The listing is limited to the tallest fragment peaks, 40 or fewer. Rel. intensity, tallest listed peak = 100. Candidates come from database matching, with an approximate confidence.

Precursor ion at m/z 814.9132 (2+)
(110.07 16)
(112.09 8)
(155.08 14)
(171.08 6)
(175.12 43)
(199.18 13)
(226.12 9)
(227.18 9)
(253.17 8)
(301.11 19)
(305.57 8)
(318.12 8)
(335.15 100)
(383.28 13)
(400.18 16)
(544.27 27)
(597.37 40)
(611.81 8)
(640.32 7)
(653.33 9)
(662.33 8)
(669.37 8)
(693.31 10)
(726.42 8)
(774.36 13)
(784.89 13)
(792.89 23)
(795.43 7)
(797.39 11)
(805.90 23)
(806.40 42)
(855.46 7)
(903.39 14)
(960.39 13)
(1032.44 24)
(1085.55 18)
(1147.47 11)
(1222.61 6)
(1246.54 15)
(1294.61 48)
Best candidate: ILRVDEETEHTMR, very likely, 90%
Theoretical neutral mass: 1627.7988 Da | Precursor mass error: +8.0 ppm | Intensity explained: 55% | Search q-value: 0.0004 | Organism: Mus musculus | Measured neutral mass: 1627.812 Da
Fragment ions: 175.12 is y1, 544.27 is y4, 774.36 is y6, 903.39 is y7, 1032.44 is y8, 1147.47 is y9, 1246.54 is y10, 227.18 is b2, 383.28 is b3, 597.37 is b5, 726.42 is b6, 855.46 is b7, 1085.55 is b9, 1222.61 is b10, 611.81 is b10²⁺, 662.33 is b11²⁺, 693.31 is y11-NH3²⁺, 653.33 is b11-H2O²⁺, 199.18 is a2, 805.90 is precursor-H2O²⁺, 806.40 is precursor-NH3²⁺, 110.07 is imm(H), 112.09 is imm(R-NH3)

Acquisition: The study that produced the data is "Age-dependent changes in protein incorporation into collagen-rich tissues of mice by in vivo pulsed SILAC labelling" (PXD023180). Species: Mus musculus. Male mice were fed a heavy-lysine SILAC diet for 3-week pulses at different ages (weaning to 7 weeks, with or without a 3-week light chase; 12–15 weeks; 42–45 weeks). The study measured new protein incorporation into cartilage, bone, skin and plasma to follow proteome turnover during skeletal growth and ageing. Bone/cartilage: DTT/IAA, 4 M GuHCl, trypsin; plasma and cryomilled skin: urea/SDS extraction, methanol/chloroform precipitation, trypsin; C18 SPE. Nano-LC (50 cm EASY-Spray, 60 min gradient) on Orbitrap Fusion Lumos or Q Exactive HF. Sample details: treatment: pulsed SILAC heavy lysine diet. The peptides result from digestion with trypsin. Fragmentation by HCD.